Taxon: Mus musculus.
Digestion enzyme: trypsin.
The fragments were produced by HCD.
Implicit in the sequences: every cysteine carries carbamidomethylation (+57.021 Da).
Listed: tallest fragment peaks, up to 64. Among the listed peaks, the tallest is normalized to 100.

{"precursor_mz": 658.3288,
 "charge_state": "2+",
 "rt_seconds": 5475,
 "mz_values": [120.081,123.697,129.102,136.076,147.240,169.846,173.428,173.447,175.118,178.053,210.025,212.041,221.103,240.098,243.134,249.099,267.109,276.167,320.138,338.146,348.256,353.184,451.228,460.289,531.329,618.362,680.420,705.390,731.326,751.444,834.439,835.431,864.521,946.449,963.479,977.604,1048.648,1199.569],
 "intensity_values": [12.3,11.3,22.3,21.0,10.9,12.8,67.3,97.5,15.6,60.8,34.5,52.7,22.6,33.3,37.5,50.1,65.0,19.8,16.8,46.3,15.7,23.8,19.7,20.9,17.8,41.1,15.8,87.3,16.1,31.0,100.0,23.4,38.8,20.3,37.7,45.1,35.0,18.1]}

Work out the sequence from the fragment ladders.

A precursor at m/z 658.3288 with charge 2+ means a neutral mass of 1314.643 Da.

y series, C-terminal end first, starting from the mass of water plus a proton (19.018):
y1 175.118: +156.100 = R
y2 276.167: +101.049 = T
y4 460.289: +184.122 = perhaps A + L/I (order unknown)
y5 531.329: +71.040 = A
y6 618.362: +87.033 = S
y7 705.390: +87.028 = S
y8 834.439: +129.049 = E
y9 963.479: +129.040 = E
Remaining mass between the last y ion and MH+: 352.17 = residues not identified by this step

Starting from a proton (1.007), the b series reads from the N-terminus:
b(n) 240.098: +239.091 = residues not identified by this step
b(n) 353.184: +113.086 = L/I

Partial sequence: [gap 239.091]LEESSA[gap 184.122]TR. Read L as L or I.

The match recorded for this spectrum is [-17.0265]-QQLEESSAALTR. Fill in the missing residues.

Gap 239.091 -> [-17.0265]-QQ (239.091)
Gap 184.122 -> AL (184.121)
Its calculated mass is 1314.642 Da, and the precursor gives 1314.643.

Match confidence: 99%
Peak identities: 175.12 is y1+; 240.10 is b2+; 276.17 is y2+; 353.18 is b3+; 460.29 is y4+; 531.33 is y5+; 618.36 is y6+; 705.39 is y7+; 834.44 is y8+; 946.45 is y9-NH3+; 963.48 is y9+